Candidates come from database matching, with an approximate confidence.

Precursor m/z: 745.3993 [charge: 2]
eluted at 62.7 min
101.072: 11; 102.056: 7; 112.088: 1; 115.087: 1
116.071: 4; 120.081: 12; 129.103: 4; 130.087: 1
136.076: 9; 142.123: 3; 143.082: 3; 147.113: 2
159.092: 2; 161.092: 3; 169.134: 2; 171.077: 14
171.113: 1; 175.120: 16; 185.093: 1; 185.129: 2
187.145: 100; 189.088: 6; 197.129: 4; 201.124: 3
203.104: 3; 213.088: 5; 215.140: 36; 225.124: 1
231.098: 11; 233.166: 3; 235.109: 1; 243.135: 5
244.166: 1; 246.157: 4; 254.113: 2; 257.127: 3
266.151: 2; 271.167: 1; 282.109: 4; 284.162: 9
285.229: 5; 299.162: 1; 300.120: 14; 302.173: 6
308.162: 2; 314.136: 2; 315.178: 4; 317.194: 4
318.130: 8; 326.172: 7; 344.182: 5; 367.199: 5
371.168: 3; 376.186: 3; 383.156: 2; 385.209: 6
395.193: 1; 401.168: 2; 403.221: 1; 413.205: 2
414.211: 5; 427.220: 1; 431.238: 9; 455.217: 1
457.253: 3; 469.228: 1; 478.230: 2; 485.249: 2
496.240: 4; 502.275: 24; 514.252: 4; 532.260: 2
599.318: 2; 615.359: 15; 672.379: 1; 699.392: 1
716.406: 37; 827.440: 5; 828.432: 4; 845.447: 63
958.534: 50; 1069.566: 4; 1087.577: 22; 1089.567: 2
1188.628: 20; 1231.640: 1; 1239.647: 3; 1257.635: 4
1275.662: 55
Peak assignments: a2 at 187.145, y8 at 845.447, y12 at 1275.662, y9 at 958.534, y7 at 716.406, b2 at 215.140, y5 at 502.275, y10 at 1087.577, y11 at 1188.628, y1 at 175.120, y6 at 615.359, internal ST-H2O at 171.077, internal STE-H2O at 300.120, internal TE at 231.098, y4 at 431.238, b3-H2O at 284.162, internal STE at 318.130, internal TEI-H2O at 326.172, imm. E at 102.056, internal ST at 189.088, b3 at 302.173, b4-H2O at 385.209, y8-H2O at 827.440, y4-NH3 at 414.211, internal TE-H2O at 213.088, internal EI at 243.135, internal TEI at 344.182, y10-H2O at 1069.566, b2-H2O at 197.129, y3 at 317.194, b5-H2O at 514.252, y2 at 246.157, internal ANA at 257.127, internal TE-CO at 203.104, internal LS at 201.124, internal ST-CO at 161.092, internal AA at 143.082, y5-NH3 at 485.249, b5 at 532.260, internal LA at 185.129, b4 at 403.221, internal AA-CO at 115.087, imm. R-NH3 at 112.088, internal EI-H2O at 225.124
Candidate: TLSTEIETLANAAR (confidence 99%)
PTMs: none
Chemical formula: C62H108N18O24
Error: +3.8 ppm
Bonds covered: 12 of 13
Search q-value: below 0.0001
Precursor neutral mass: 1488.784 Da
Order not shown by the fragments: T1-L2

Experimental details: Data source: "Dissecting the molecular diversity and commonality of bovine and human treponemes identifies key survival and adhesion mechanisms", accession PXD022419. Enzyme used for proteolysis: trypsin. Spectrometer: Q Exactive.